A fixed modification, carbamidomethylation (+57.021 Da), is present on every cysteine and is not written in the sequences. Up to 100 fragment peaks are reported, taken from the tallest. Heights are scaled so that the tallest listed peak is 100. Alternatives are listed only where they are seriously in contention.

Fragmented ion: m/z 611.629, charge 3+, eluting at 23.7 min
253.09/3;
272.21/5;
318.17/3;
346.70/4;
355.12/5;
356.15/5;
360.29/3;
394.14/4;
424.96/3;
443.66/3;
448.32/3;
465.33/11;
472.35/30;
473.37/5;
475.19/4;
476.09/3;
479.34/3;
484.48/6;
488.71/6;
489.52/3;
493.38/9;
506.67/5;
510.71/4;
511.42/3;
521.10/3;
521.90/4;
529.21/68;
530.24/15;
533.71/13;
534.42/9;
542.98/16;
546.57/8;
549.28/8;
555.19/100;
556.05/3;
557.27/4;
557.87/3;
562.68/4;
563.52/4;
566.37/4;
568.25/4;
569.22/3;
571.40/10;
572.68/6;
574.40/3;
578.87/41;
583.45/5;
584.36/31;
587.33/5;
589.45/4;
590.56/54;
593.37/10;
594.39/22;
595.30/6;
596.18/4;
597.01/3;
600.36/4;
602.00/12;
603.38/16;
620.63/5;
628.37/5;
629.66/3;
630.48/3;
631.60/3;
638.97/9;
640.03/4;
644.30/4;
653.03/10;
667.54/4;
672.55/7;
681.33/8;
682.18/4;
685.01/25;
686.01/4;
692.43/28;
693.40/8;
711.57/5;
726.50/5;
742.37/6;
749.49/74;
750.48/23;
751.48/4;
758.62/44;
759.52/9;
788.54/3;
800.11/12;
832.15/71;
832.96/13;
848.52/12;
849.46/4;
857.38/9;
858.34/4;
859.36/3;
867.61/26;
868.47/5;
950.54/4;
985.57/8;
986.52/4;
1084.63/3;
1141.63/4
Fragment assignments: 472.35 = y4+, 529.21 = y5+, 692.43 = y6+, 749.49 = y7+, 848.52 = y8+, 603.38 = y11++, 685.01 = y12++, 758.62 = y13++, 832.15 = y14++, 555.19 = y14+++, 867.61 = y15++, 578.87 = y15+++, 318.17 = b3+, 465.33 = b4+, 628.37 = b5+, 742.37 = b6+, 857.38 = b7+, 493.38 = b8++, 1084.63 = b9+, 542.98 = b9++, 1141.63 = b10+, 571.40 = b10++, 653.03 = b11++, 681.33 = b12++, 594.39 = y11-H2O++, 533.71 = b9-H2O++, 473.37 = y4+ 13C, 530.24 = y5+ 13C, 693.40 = y6+ 13C, 750.48 = y7+ 13C, 849.46 = y8+ 13C, 858.34 = b7+ 13C
Putative peptide: VAM[Oxidation]M[Oxidation]YNDKVGYGPTVR
How sure: 99%
Could also be: none in contention
Modifications: oxidation on M3 and oxidation on M4
Share of listed intensity explained: 64%
Source protein: UPF0182 protein Rv3193c (Rv3193c, P9WFL3)
Position in protein: 871-886
Observed mass: 1831.865 Da
Order not shown by the fragments: P13-R16

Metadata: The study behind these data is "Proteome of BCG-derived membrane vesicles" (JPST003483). Material from Mycobacterium tuberculosis variant bovis BCG was analysed. Recorded for this sample: strain: BCG; material: membrane vesicles; extract: SDS-PAGE in-gel tryptic digest. The peptides come from proteins digested with trypsin. The instrument in this experiment was LTQ Orbitrap Velos Pro. Fragment masses are of low resolution, good to about 0.5 m/z.